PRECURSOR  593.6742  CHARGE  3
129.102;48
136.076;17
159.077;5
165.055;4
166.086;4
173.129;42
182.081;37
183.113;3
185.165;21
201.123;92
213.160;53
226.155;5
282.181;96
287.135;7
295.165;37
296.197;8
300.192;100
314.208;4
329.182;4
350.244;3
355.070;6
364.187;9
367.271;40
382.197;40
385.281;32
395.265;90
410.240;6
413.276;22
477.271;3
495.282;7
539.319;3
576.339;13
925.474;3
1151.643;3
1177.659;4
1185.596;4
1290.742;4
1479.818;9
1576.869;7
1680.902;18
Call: TGQLYSKFLLKAEPLA (confidence 90%)
Calculated mass: 1777.9978 Da | Intensity explained: 27% | Cleavages seen: 6 of 15 | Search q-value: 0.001 | Species: Homo sapiens | Observed mass: 1778.001 Da
Fragment annotation: y3 300.192 | y3-18 282.181 | immonium Y 136.076 | b13 1479.818 | b14 1576.869 | b3 287.135 | b2 159.077 | b8 925.474 | b10 1151.643

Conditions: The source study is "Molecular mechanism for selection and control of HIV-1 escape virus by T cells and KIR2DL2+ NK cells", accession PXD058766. Species in the dataset: Homo sapiens and Human immunodeficiency virus 1. The sample: strain: CD4.221-C*12:02; material: B lymphoblastoid cells; treatment: HIV-1 NL4-3 PolV472A infection; genotype: virus Pol V472A mutant; time: 3 days post infection; extract: HLA class I peptides (W6/32 immunoprecipitation); fraction: even fraction pool. Sample preparation did not include digestion with a protease. Run on Q Exactive HF.